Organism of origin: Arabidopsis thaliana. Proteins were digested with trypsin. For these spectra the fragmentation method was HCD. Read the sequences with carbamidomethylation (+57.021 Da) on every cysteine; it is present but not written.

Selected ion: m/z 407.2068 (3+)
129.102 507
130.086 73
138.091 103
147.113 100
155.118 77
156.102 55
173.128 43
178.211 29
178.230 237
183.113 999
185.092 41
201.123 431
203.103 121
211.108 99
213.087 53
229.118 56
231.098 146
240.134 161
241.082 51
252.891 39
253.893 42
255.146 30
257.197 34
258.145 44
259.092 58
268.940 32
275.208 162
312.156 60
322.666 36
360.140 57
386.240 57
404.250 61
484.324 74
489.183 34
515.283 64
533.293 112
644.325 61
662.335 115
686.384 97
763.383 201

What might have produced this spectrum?
EVEVTEEEKK
Conf.: 99%
Close rivals: none close

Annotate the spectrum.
{"129.102": "y(1)-H2O", "130.086": "y(1)-NH3", "147.113": "y(1)", "201.123": "a(2)", "211.108": "b(2)-H2O", "229.118": "b(2)", "257.197": "y(2)-H2O", "258.145": "y(4)-H2O(2+)", "275.208": "y(2)", "322.666": "y(5)-H2O(2+)", "360.140": "int(TEE)", "386.240": "y(3)-H2O", "404.250": "y(3)", "489.183": "int(TEEE)", "515.283": "y(4)-H2O", "533.293": "y(4)", "644.325": "y(5)-H2O", "662.335": "y(5)", "763.383": "y(6)"}

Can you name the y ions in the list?
y1, y2, y3, y4, y5 and y6.

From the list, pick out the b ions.
b2.